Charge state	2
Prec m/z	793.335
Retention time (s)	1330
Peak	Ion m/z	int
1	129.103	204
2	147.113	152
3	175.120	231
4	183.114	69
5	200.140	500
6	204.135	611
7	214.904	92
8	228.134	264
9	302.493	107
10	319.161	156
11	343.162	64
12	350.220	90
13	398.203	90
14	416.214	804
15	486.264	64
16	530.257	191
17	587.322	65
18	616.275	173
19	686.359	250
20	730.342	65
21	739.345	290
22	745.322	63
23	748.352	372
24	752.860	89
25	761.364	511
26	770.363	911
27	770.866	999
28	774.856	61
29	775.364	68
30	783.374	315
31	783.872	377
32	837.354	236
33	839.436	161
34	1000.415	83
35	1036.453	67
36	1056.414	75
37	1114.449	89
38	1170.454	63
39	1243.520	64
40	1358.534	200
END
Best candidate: NLDENYC(triox)RNPDGK [90%]
Modified residues: trioxidation on C7
Calculated monoisotopic mass: 1584.6474 Da
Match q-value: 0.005
From protein: Plasminogen (PLG, P00747)
Position in protein: 318-330
Organism: Homo sapiens
Fragment matches:
| m/z | ion |
|---|---|
| 129.103 | y_1-H2O |
| 147.113 | y_1 |
| 200.140 | a_2 |
| 204.135 | y_2 |
| 228.134 | b_2 |
| 319.161 | y_3 |
| 343.162 | b_3 |
| 398.203 | y_4-H2O |
| 416.214 | y_4 |
| 530.257 | y_5 |
| 686.359 | y_6 |
| 837.354 | y_7 |
| 1000.415 | y_8 |
| 1056.414 | b_8 |
| 1114.449 | y_9 |
| 1170.454 | b_9 |
| 1358.534 | y_11 |

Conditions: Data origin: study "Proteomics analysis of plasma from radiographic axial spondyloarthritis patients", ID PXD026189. The biological material was derived from Homo sapiens. Sample details: material: depleted plasma; treatment: adalimumab; clinical group: axial spondyloarthritis, non-responder. The peptides result from digestion with trypsin. The mass spectrometer used for acquisition was Q Exactive HF.